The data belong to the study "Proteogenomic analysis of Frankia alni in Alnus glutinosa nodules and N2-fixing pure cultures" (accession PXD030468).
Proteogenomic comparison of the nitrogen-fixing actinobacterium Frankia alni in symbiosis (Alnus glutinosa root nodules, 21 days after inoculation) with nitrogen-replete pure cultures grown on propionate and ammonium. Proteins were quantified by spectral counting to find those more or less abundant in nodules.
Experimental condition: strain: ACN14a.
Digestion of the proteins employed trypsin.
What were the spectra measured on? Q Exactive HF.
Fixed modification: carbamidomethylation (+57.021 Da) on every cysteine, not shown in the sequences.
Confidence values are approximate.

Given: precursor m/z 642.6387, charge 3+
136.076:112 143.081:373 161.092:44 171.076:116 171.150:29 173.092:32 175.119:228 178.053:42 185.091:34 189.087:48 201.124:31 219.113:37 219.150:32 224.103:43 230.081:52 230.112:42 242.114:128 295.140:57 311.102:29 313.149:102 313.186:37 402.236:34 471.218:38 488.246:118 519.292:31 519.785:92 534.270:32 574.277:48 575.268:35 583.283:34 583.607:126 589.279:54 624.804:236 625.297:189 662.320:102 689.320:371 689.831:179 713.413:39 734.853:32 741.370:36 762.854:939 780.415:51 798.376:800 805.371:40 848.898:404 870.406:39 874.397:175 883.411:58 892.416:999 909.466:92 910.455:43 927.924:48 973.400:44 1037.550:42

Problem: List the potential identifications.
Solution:
1) AASTAFETWRDTTPSER: 99%

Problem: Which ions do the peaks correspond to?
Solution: 892.416 [y15²⁺], 762.854 [y12²⁺], 798.376 [y13²⁺], 848.898 [y14²⁺], 143.081 [b2], 689.320 [y11²⁺], 624.804 [y10²⁺], 175.119 [y1], 488.246 [y4], 171.076 [int(ST-H2O)], 313.149 [b4-H2O], 883.411 [y15-H2O²⁺], 189.087 [int(ST)], 927.924 [y16²⁺], 574.277 [y9²⁺], 161.092 [int(ST-CO)], 230.112 [b3], 805.371 [y7], 471.218 [y4-NH3], 219.113 [int(AF)], 185.091 [int(PS)], 173.092 [int(TA)]

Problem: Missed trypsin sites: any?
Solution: Yes: after R10 (1 in all).

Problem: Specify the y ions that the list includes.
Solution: y1, y4, y7, y9, y10, y11, y12, y13, y14, y15 and y16.

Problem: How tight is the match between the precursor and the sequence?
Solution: The error is +1.4 ppm relative to the theoretical m/z of 642.6378.

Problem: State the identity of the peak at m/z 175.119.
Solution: The peak at m/z 175.119 is the ion y1, which here means the last residue (R), charge 1+.